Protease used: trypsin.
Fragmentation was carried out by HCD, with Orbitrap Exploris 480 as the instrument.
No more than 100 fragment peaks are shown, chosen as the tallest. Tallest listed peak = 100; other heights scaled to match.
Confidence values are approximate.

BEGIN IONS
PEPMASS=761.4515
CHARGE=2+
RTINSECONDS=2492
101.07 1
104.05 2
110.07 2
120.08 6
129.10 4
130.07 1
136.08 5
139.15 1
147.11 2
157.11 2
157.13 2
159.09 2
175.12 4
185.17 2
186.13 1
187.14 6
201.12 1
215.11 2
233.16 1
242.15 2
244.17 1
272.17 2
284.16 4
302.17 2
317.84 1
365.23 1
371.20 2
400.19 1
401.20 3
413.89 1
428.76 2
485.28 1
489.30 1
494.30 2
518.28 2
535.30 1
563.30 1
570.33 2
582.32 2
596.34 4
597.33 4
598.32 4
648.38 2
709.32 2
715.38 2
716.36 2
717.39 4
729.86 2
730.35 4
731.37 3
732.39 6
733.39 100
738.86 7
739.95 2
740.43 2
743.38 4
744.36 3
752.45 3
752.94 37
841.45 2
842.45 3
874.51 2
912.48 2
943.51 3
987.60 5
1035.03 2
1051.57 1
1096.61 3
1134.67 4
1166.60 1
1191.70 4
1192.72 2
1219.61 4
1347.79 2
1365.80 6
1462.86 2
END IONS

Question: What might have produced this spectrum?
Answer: RGVIALTYIFGVGR
Confidence: almost certain

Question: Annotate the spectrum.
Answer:
120.08 F immonium
136.08 Y immonium
157.11 y(1)-H2O
175.12 y(1)
215.11 y(2)-NH3
371.20 y(4)-NH3
428.76 b(8)-H2O^2
494.30 b(9)^2
535.30 y(5)
648.38 y(6)
752.45 parent-H2O^2
752.94 parent-NH3^2
874.51 b(8)
912.48 y(8)
987.60 b(9)
1096.61 y(10)
1134.67 b(10)
1191.70 b(11)
1347.79 b(13)
1365.80 y(13)

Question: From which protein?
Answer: Small ribosomal subunit protein uS13 (rpsM, F0RF15, Cellulophaga lytica), residues 14 to 27.